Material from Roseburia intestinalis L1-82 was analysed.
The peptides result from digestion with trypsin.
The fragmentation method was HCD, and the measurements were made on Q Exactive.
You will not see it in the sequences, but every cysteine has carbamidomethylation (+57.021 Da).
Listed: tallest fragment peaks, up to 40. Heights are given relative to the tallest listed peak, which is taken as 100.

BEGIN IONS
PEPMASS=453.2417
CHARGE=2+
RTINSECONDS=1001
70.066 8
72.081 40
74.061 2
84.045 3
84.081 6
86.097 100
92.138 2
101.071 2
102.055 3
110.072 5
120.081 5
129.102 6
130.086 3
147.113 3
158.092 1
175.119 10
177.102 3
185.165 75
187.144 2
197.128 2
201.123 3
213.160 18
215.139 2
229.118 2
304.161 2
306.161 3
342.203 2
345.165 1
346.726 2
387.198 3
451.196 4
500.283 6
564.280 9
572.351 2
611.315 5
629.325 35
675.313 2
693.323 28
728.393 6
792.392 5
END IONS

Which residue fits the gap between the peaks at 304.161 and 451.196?
Difference 147.035, in line with methionine (M) with oxidation (residue mass 147.035).

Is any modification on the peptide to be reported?
Yes, this peptide has oxidation on M5.

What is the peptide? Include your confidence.
LVEIM(ox)ER (confidence 99%)

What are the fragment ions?
72.08 → imm V
84.05 → imm E-H2O
86.10 → imm L/I
102.06 → imm E
158.09 → y1-NH3+
175.12 → y1+
185.17 → a2+
201.12 → internal VE-CO
213.16 → b2+
229.12 → internal VE
304.16 → y2+
342.20 → b3+
387.20 → y3-CH4SO+
451.20 → y3+
500.28 → y4-CH4SO+
564.28 → y4+
629.33 → y5-CH4SO+
675.31 → y5-H2O+
693.32 → y5+
728.39 → y6-CH4SO+
792.39 → y6+

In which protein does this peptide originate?
Small ribosomal subunit protein uS17 (rpsQ, C7GCZ6), residues 77 to 83.

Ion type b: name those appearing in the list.
b2 and b3.

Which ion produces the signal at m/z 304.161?
m/z 304.161: y2+, the last 2 residues (ER), charge 1+.

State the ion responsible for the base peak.
That's imm L/I at m/z 86.097, in other words the immonium ion of leucine or isoleucine.